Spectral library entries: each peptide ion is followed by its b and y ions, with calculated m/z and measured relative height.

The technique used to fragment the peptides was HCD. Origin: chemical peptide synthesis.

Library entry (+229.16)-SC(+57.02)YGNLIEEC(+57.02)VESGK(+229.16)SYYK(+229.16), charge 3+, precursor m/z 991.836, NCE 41
317.202 | 16.0 = b1
376.276 | 27.0 = y1
477.233 | 21.0 = b2
539.339 | 18.0 = y2
602.361 | 5.0 = y6(2+)
640.296 | 14.0 = b3
645.877 | 10.0 = y7(2+)
697.318 | 21.0 = b4
702.402 | 13.0 = y3
789.434 | 20.0 = y4
811.361 | 100.0 = b5
924.445 | 58.0 = b6
1037.529 | 28.0 = b7
1166.571 | 18.0 = b8
1203.714 | 7.0 = y6
1290.746 | 7.0 = y7
1295.614 | 11.0 = b9
1419.788 | 11.0 = y8
1455.645 | 12.0 = b10

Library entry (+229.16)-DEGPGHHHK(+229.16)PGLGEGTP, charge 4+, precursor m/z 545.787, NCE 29
116.071 | 100.0 = y1
217.118 | 5.1 = y2
345.197 | 5.1 = b1
411.701 | 5.1 = b6(2+)
474.240 | 5.1 = b2
480.230 | 10.2 = b7(2+)
485.262 | 32.2 = b9(3+)
531.261 | 1.7 = b3
536.620 | 3.4 = b11(3+)
548.760 | 10.2 = b8(2+)
574.314 | 11.9 = b12(3+)
593.321 | 13.6 = b13(3+)
636.336 | 33.9 = b14(3+)
655.343 | 91.5 = b15(3+)
685.335 | 3.4 = b5
689.025 | 94.9 = b16(3+)
727.389 | 27.1 = b9(2+)
822.394 | 8.5 = b6
959.453 | 1.7 = b7

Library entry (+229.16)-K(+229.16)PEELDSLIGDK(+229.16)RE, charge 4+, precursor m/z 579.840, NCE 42
148.060 | 4.0 = y1
294.218 | 28.0 = b1(2+)
304.162 | 3.0 = y2
331.213 | 100.0 = y3(2+)
342.744 | 1.0 = b2(2+)
388.727 | 3.0 = y4(2+)
407.265 | 16.0 = b3(2+)
417.238 | 3.0 = y5(2+)
471.787 | 22.0 = b4(2+)
473.780 | 2.0 = y6(2+)
528.329 | 7.0 = b5(2+)
530.322 | 4.0 = y7(2+)
573.838 | 29.0 = y8(2+)
585.842 | 61.0 = b6(2+)
587.428 | 13.0 = b1
629.358 | 33.0 = b7(2+)
631.351 | 3.0 = y9(2+)
661.419 | 11.0 = y3
671.733 | 1.0 = b12(3+)
685.900 | 8.0 = b8(2+)
687.893 | 4.0 = y10(2+)
742.442 | 2.0 = b9(2+)
752.414 | 5.0 = y11(2+)
816.936 | 2.0 = y12(2+)
828.466 | 5.0 = b11(2+)
833.468 | 4.0 = y5
865.462 | 12.0 = y13(2+)
942.566 | 1.0 = b4
946.552 | 2.0 = y6
1059.636 | 1.0 = y7
1146.668 | 3.0 = y8
1170.677 | 2.0 = b6
1257.709 | 1.0 = b7
1261.695 | 2.0 = y9

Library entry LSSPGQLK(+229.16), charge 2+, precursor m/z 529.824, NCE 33
201.123 | 2.0 = b2
376.276 | 40.0 = y1
386.250 | 100.0 = y5(2+)
429.766 | 28.0 = y6(2+)
489.360 | 36.0 = y2
617.418 | 14.0 = y3
674.440 | 22.0 = y4
771.493 | 17.0 = y5
858.525 | 3.0 = y6
945.557 | 1.0 = y7

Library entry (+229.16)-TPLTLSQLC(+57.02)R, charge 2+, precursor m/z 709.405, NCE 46
175.119 | 96.0 = y1
331.218 | 100.0 = b1
335.150 | 22.0 = y2
448.234 | 12.0 = y3
541.355 | 46.0 = b3
576.292 | 8.0 = y4
642.402 | 61.0 = b4
663.324 | 17.0 = y5
755.486 | 15.0 = b5
776.408 | 13.0 = y6
842.518 | 9.0 = b6
877.456 | 21.0 = y7
990.540 | 12.0 = y8
1087.593 | 29.0 = y9

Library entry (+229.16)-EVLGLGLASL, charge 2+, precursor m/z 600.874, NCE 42
132.102 | 13.0 = y1
219.134 | 21.0 = y2
359.213 | 18.0 = b1
458.281 | 25.0 = b2
571.365 | 21.0 = b3
628.387 | 68.0 = b4
741.471 | 24.0 = b5
798.492 | 100.0 = b6
911.576 | 9.0 = b7
982.613 | 1.0 = b8